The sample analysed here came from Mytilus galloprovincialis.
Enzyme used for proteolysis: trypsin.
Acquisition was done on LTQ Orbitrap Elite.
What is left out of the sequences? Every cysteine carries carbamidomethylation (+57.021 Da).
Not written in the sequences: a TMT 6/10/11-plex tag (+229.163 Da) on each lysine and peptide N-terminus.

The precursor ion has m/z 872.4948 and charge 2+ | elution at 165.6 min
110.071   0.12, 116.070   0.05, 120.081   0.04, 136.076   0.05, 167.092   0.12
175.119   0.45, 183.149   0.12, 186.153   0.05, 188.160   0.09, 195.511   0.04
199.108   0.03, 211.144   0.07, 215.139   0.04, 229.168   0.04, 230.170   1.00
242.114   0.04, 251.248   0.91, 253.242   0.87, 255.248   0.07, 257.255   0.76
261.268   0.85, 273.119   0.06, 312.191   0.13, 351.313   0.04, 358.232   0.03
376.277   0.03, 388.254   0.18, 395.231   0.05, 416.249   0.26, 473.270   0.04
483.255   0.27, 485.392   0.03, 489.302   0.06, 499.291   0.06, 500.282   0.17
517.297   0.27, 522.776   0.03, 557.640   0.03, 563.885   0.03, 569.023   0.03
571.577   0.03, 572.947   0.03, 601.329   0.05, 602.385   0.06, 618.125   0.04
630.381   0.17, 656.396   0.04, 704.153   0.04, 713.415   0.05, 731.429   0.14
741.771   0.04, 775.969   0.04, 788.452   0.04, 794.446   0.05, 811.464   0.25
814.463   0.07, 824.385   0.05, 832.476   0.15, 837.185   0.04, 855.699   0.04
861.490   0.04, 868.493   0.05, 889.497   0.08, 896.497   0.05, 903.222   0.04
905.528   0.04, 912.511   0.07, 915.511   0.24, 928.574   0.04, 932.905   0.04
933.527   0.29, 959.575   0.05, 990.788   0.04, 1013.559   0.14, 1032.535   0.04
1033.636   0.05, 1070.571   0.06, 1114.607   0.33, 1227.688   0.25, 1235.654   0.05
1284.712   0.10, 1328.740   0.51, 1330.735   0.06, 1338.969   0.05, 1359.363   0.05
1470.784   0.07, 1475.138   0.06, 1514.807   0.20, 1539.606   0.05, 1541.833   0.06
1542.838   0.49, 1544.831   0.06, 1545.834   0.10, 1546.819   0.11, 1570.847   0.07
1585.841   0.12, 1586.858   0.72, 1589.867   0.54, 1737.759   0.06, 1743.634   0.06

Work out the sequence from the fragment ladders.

For precursor m/z 872.4948 and charge 2+: neutral mass 1742.975 Da.

Reading the y ions from the C-terminus, with water plus a proton (19.018) as the start:
y1 175.119: +156.101 = R
y? 500.282: +325.163 = a gap (residues unknown)
y? 601.329: +101.047 = T
y? 811.464: +210.135 = a gap that could be L/I + P
y? 912.511: +101.047 = T
y? 1013.559: +101.048 = T
y? 1114.607: +101.048 = T
y? 1227.688: +113.081 = L/I
y? 1328.740: +101.052 = T
From the last y ion up to MH+: 415.24 = W with the terminal +229.16

b series | from N-terminus | start H+ (1.007):
b1 416.249: +415.242 = W with the terminal +229.16
b2 517.297: +101.048 = T
b3 630.381: +113.084 = L/I
b4 731.429: +101.048 = T
b5 832.476: +101.047 = T
b6 933.527: +101.051 = T

What the steps support is WTLTTT{210.135}T{325.163}R; they leave the rest open. Read L as L or I.

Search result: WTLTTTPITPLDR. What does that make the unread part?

Gap 210.135 -> PI (210.137)
Gap 325.163 -> PLD (325.164)
Peptide mass: 1742.977 Da (calculated).

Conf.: very strong, 99%
Labelled peaks:
175.12	y1
500.28	y4
601.33	y5
811.46	y7
912.51	y8
1013.56	y9
1114.61	y10
1227.69	y11
1328.74	y12
416.25	b1
517.30	b2
630.38	b3
731.43	b4
832.48	b5
933.53	b6
273.12	y2-NH3
483.26	y4-NH3
794.45	y7-NH3
499.29	b2-H2O
713.42	b4-H2O
814.46	b5-H2O
915.51	b6-H2O
388.25	a1
489.30	a2
602.39	a3
905.53	a6
312.19	internal TPI
230.17	cleaved tag